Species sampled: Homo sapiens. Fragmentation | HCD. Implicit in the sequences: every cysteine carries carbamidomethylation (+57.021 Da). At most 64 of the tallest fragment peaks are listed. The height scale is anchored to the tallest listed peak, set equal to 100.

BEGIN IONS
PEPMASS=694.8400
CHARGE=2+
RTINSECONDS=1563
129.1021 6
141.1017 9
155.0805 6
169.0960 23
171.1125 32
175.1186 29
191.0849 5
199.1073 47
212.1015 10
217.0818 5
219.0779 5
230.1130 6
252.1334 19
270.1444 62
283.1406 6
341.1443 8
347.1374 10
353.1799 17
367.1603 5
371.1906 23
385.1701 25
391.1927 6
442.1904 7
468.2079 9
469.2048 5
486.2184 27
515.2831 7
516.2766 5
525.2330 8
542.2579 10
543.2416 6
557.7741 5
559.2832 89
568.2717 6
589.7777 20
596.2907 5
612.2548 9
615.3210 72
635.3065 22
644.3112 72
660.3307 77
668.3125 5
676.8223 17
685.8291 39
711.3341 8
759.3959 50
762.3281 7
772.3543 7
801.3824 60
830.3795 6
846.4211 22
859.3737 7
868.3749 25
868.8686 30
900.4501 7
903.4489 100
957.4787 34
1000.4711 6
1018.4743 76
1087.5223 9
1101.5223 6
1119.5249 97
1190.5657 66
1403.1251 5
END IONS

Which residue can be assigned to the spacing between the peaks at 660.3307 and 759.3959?
The residue matching the gap of 99.0652 is valine (V), residue mass 99.0684.

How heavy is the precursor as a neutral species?
1387.665 Da; that is (m/z − 1.00728) times 2.

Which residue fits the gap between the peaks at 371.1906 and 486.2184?
The interval measures 115.0278 and matches aspartate (D), residue mass 115.0269.

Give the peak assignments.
{"y1": 175.1186, "y3": 391.1927, "y5": 559.2832, "y6": 660.3307, "y7": 759.3959, "y8": 846.4211, "y9": 903.4489, "y10": 1018.4743, "y11": 1119.5249, "y12": 1190.5657, "y13++": 644.3112, "b2": 199.1073, "b3": 270.1444, "b4": 371.1906, "b5": 486.2184, "b6": 543.2416, "b9": 830.3795, "y5-NH3": 542.2579, "y10-H2O": 1000.4711, "y11-H2O": 1101.5223, "y13-H2O++": 635.3065, "b3-H2O": 252.1334, "b4-H2O": 353.1799, "b5-H2O": 468.2079, "b6-H2O": 525.2330, "b7-H2O": 612.2548, "b8-H2O": 711.3341, "a2": 171.1125, "precursor-H2O++": 685.8291, "internal PA-CO": 141.1017, "internal PA": 169.0960, "internal TD": 217.0818, "internal PATD": 385.1701, "internal PATDG": 442.1904}

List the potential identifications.
TPATDGSVTPATDR
Conf.: 0.90

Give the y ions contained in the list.
y1, y3, y5, y6, y7, y8, y9, y10, y11, y12 and y13.

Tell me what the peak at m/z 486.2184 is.
That peak, m/z 486.2184, is b5: the first 5 residues (TPATD), charge 1+.

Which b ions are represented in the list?
b2, b3, b4, b5, b6 and b9.